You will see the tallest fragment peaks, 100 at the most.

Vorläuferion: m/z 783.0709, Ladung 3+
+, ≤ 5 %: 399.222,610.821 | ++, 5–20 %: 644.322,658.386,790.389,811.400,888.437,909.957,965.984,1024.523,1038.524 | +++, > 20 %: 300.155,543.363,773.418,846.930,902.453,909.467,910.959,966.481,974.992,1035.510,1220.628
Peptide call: ADLVQQLDMLGKFDN(+0.98)DALLAR (confidence 0.99)
Chemical formula: C102H167N27O34S
Calculated monoisotopic mass: 2346.1889 Da
Bonds covered: 11 of 20
Protein match: Acetyl-coenzyme A carboxylase carboxyl transferase subunit alpha (accA, Q88MG4)
Residues: 285-305
Peak assignments:
300.155	b3
399.222	b4
543.363	y5
610.821	y11++
658.386	y6
773.418	y7
790.389	y14++
846.930	y15++
888.437	y8
902.453	y16-NH3++
910.959	y16++
965.984	y17-H2O++
966.481	y17-NH3++
974.992	y17++
1024.523	y18++
1035.510	y9
1220.628	y11

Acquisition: Organism(s): Pseudomonas putida KT2440. For digestion, trypsin was used. Acquired on LTQ Orbitrap XL.